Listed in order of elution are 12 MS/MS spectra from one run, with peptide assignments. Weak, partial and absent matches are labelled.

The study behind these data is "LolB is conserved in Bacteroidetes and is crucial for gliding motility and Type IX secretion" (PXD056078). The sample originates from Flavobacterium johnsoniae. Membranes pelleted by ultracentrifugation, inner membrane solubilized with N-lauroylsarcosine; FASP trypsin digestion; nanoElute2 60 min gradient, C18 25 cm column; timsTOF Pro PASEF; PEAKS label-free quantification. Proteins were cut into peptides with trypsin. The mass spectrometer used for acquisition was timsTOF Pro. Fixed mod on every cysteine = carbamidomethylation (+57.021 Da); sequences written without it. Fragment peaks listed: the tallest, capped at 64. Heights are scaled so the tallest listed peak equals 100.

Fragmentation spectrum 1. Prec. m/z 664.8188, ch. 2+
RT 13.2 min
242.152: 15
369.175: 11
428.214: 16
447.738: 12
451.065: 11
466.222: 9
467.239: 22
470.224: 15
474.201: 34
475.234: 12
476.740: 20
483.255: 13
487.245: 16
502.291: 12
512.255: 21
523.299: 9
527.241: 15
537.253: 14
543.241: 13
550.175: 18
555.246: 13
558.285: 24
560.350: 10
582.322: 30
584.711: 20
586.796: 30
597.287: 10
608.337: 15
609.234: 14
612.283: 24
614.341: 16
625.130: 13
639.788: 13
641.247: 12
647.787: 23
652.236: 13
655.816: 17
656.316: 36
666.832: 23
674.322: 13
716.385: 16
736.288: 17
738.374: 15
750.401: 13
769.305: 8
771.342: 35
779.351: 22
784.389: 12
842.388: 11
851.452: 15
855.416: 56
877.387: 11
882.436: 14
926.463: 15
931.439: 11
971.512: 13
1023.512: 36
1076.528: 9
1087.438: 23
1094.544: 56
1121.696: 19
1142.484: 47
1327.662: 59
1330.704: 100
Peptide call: KAEGTAPEAPAAES (0.99)
Formula: C55H89N15O23; Theoretical neutral mass: 1327.6256 Da; Explained intensity: 31%; Source protein: Large ribosomal subunit protein bL17 (rplQ, A5FN14); Order taken from the database: K1-T5, P7-E8, E13-S14
Peak identities:
b_12 1094.54
b_9 855.42
prec-NH3++ 656.32
b_11 1023.51
y_8 771.34
b_6 558.29
b_11++ 512.26
b_10++ 476.74
prec-H2O++ 655.82
b_5 487.25
b_9++ 428.21
y_6-H2O 527.24
b_5-NH3 470.22
b_8 784.39
b_4-NH3 369.18
y_9 842.39
b_12-H2O 1076.53

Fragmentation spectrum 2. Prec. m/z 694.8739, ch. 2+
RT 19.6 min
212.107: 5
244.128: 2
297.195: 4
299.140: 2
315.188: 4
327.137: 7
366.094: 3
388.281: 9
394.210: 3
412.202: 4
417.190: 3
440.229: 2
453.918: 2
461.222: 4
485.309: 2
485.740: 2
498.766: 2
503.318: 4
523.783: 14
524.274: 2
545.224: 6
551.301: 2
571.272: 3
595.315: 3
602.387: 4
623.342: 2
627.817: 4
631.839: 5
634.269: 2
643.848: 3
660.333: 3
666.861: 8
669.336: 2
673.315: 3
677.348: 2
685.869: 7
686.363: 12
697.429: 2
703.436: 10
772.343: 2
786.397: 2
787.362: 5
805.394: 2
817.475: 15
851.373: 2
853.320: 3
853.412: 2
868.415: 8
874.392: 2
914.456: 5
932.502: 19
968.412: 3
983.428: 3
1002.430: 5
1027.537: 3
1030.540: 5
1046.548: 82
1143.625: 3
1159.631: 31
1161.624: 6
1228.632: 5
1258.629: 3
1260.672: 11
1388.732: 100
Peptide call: GATINDNTVDKIK (0.99)
Formula: C58H101N17O22; Theoretical neutral mass: 1387.7307 Da; Explained intensity: 68%; Source protein: Leucine dehydrogenase (SAMN05444388_10660, A0A1M5PV76); Order taken from the database: G1-A2, D10-K13
Peak identities:
prec 1388.73
y_9 1046.55
y_10 1159.63
y_8 932.50
y_7 817.48
y_9++ 523.78
prec-NH3++ 686.36
y_11 1260.67
y_6 703.44
b_9-H2O 868.42
prec-H2O++ 685.87
b_8 787.36
b_3-H2O 212.11
y_4 503.32
y_5 602.39
b_10-H2O 983.43
y_4-H2O 485.31
internal DK 244.13

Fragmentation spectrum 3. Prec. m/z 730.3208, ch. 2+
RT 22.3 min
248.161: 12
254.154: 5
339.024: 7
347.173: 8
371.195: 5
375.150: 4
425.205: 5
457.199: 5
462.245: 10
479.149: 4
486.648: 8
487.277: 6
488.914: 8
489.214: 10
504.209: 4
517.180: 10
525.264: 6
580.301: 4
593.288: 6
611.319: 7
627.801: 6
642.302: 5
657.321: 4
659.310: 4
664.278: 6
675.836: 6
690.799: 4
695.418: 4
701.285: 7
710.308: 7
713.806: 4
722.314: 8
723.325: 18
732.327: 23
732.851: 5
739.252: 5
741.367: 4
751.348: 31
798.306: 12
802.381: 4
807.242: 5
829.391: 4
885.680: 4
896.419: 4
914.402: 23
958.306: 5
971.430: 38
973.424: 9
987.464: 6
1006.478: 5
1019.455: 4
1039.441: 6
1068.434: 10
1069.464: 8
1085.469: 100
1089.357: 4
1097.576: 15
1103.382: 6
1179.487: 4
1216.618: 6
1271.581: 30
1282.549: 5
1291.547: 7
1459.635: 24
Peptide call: GMSVNGYDSSDVTK (0.90)
Formula: C59H94N16O25S; Theoretical neutral mass: 1458.6297 Da; Explained intensity: 44%; Source protein: L-arabinose isomerase (araA, A5FKW3); Order taken from the database: G1-M2, S3-V4, D8-V12, T13-K14
Peak identities:
y_10 1085.47
y_9 971.43
y_7 751.35
y_12 1271.58
prec 1459.64
y_8 914.40
y_2 248.16
b_5 489.21
y_10-NH3 1068.43

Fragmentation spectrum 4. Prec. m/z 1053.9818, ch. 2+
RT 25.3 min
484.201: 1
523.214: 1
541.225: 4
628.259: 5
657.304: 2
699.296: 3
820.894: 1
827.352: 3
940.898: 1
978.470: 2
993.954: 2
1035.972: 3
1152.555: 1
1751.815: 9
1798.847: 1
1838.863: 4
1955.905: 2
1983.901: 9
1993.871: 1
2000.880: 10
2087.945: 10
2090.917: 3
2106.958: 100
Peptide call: LLEGEDAHLSSQQASGQSYS (0.99)
Formula: C87H135N25O36; Theoretical neutral mass: 2105.9502 Da; Explained intensity: 81%; Source protein: Keratin, type I cytoskeletal 16 (KRT16, P08779); Order taken from the database: E3-D6, A7-S11, Y19-S20
Peak identities:
prec 2106.96
b_17 1751.82
b_19-H2O 1983.90
y_6 628.26
b_18 1838.86
y_5 541.23
y_7 699.30
y_8 827.35
b_6 657.30
y_4 484.20
b_11 1152.56
y_18++ 940.90
y_5-H2O 523.21
y_19 1993.87

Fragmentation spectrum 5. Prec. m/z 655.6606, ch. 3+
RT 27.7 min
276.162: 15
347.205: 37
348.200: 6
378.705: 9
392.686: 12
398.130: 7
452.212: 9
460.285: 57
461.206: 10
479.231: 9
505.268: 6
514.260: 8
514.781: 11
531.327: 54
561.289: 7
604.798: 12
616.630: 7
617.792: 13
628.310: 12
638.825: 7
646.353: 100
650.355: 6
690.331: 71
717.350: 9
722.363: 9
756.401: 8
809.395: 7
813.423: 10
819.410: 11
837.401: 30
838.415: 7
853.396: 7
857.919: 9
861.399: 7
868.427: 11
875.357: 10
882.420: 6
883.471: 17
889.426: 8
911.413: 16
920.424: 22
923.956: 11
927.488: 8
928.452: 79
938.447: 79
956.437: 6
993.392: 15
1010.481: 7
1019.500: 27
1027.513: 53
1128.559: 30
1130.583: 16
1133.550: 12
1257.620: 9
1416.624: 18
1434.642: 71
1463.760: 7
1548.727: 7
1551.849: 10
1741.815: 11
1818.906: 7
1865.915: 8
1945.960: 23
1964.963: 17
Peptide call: TKETTEFTVN(-17.03)GQDALATR (0.65); else TKETTEFTVNGQ(-17.03)DALATR (0.10); else anything else (0.25)
These differ only in where the modification sits.
Peak identities for the leading candidate:
y_6 646.35
y_9 928.45
b_8 938.45
b_6 690.33
b_13 1434.64
y_4 460.29
y_5 531.33
y_10 1027.51
y_3 347.21
b_7 837.40
y_11 1128.56
b_9-H2O 1019.50
b_13-H2O 1416.62
prec 1964.96
y_9-NH3 911.41
y_17-NH3++ 923.96
y_8-H2O 813.42
y_12-H2O 1257.62
y_7-H2O++ 378.71
y_10++ 514.26
y_7-H2O 756.40
y_10-NH3 1010.48
internal N(-17.03)GQD 398.13
b_5 561.29

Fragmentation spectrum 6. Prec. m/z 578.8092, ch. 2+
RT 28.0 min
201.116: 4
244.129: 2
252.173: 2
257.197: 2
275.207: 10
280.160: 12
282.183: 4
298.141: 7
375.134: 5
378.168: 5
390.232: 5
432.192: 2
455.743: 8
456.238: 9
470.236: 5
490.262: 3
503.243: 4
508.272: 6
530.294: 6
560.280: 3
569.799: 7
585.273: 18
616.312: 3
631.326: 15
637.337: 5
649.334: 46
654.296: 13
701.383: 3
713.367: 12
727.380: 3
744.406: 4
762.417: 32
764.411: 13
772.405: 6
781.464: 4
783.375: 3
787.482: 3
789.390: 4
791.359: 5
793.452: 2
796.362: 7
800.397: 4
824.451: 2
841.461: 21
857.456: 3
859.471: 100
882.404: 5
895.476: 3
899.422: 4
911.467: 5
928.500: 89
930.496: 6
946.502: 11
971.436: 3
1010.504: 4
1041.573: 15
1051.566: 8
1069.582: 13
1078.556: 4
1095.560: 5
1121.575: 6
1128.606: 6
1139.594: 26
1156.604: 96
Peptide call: unknown

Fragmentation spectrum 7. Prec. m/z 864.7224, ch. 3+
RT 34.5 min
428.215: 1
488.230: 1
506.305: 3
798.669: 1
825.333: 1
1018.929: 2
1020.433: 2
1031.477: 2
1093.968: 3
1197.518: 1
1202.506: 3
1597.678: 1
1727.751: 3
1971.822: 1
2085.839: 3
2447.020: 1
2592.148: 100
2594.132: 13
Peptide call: VVNDKPD(-18.01)FECM(+15.99)VEGHTDDVPYK (0.15); else VVNDKPDFECM(+15.99)VE(-18.01)GHTDDVPYK (0.10); else VVNDKPDFE(-18.01)CM(+15.99)VEGHTDDVPYK (0.10); else anything else (0.65)
These differ only in where the modification sits.
Peak identities for the leading candidate:
prec 2592.15
y_4 506.31
y_17++ 1018.93
y_9 1031.48
y_20++ 1197.52
b_4 428.22
b_17 1971.82

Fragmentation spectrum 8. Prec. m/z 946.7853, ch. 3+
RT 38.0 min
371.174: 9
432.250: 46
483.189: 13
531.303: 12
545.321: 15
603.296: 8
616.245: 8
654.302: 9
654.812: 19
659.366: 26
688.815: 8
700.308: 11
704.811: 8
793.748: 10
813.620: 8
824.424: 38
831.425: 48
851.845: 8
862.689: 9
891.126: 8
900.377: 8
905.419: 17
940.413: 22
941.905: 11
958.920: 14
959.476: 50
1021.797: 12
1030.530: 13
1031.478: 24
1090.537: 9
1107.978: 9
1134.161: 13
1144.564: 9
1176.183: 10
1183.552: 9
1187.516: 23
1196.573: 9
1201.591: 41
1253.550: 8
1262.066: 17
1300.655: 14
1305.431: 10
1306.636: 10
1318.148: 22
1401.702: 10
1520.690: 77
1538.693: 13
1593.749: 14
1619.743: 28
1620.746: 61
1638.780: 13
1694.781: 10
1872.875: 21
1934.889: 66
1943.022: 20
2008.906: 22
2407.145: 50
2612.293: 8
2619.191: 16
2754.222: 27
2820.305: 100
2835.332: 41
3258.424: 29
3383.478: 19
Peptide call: SLGSAHTAVFYDGMTVGNAQN(+0.98)GQVDLGK (0.85); else anything else (0.15)
Formula: C121H188N34O43S; Theoretical neutral mass: 2837.3290 Da; Explained intensity: 37%; Order taken from the database: S1-V9, F10-M14, N21-G22, Q23-V24, D25-K28
Peak identities:
b_15-H2O 1520.69
y_9 959.48
b_24 2407.15
y_8 831.43
y_4 432.25
y_12 1201.59
b_9 824.42
b_16-H2O 1619.74
y_6 659.37
y_13 1300.66
internal FYDG 483.19
b_15 1538.69
y_10 1030.53
b_17 1694.78
y_14 1401.70
y_11 1144.56
y_12-H2O 1183.55

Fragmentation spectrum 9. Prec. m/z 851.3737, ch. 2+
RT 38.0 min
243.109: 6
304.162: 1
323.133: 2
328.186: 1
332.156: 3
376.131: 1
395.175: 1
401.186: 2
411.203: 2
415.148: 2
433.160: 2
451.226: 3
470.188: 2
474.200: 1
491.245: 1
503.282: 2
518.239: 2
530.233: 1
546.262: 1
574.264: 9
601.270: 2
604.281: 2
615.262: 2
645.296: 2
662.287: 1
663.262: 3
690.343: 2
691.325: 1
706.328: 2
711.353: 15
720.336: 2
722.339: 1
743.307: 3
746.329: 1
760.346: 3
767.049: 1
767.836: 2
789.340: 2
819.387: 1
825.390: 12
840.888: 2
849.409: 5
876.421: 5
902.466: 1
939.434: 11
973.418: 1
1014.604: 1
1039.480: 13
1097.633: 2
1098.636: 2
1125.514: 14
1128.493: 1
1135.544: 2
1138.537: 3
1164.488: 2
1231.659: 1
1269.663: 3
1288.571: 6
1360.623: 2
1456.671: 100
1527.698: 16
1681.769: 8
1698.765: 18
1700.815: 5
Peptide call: TSN(+0.98)EMVYGEDWEIK (0.85); else anything else (0.15)
Formula: C74H108N16O28S; Theoretical neutral mass: 1700.7240 Da; Explained intensity: 9%; Source protein: TonB-linked outer membrane protein, SusC/RagA family (SAMN05444388_102376, A0A1M5J463); Order taken from the database: T1-E4, D10-K14
Peak identities:
y_8 1039.48
y_7 876.42
b_6 663.26
y_9 1138.54
y_5 690.34
b_4 433.16
b_4-H2O 415.15
y_6 819.39

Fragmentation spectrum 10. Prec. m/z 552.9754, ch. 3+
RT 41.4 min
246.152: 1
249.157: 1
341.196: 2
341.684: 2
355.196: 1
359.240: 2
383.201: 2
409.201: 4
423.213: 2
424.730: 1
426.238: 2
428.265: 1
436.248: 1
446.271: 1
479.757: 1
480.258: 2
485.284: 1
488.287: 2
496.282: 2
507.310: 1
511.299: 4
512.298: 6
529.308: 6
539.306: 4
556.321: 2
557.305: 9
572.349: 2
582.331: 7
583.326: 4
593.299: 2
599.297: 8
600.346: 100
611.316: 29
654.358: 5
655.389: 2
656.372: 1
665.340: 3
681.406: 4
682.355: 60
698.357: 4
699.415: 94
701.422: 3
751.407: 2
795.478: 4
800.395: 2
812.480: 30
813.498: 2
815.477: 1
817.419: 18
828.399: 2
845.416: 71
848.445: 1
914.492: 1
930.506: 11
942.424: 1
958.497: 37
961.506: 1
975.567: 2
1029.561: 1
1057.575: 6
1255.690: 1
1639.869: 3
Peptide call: RPELDAYLVAT(-18.01)SIAR (0.75); else RPELDAYLVATS(-18.01)IAR (0.15)
These differ only in where the modification sits.
Source protein: Small ribosomal subunit protein uS3 (rpsC, A5FMZ4)
Peak identities for the leading candidate:
y_6 600.35
y_7 699.42
b_7 845.42
b_6 682.36
b_8 958.50
b_5 611.32
a_7 817.42
a_8 930.51
y_6-H2O 582.33
y_5 529.31
b_9 1057.58
a_6 654.36
y_7-H2O 681.41
y_8-NH3 795.48
y_5-H2O 511.30
y_6-NH3 583.33
b_6++ 341.68
b_7++ 423.21
b_4 496.28
y_3 359.24
y_9++ 488.29
b_7-NH3 828.40
b_3 383.20
b_5-H2O 593.30
y_9 975.57
y_4-H2O 428.27
y_10-NH3 1029.56
b_8++ 479.76
y_2 246.15
y_4 446.27
internal AT(-18.01)SI 355.20

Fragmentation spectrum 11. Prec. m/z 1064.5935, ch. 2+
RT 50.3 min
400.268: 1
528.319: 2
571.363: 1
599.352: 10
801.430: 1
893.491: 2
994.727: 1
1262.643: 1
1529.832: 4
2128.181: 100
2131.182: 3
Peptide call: FPVLAAPAVTFGDITEVPKR (0.60); else anything else (0.40)
Peak identities:
prec 2128.18
b_6 599.35
y_14 1529.83
b_5 528.32
y_3 400.27
a_6 571.36

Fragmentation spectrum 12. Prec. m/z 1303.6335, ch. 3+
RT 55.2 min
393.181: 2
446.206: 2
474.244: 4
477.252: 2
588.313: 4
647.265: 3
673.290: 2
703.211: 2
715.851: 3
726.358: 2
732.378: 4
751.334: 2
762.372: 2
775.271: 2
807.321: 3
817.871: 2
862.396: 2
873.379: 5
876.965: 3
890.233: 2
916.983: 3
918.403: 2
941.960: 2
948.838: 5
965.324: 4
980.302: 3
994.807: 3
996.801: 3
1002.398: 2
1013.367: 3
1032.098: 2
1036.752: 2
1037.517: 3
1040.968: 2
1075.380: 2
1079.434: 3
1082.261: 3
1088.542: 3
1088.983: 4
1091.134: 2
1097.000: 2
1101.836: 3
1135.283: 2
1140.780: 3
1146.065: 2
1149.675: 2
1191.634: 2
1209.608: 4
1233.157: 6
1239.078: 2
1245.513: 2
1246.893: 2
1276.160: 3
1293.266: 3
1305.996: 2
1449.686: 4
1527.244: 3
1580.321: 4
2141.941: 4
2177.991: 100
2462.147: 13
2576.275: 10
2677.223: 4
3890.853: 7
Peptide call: no confident match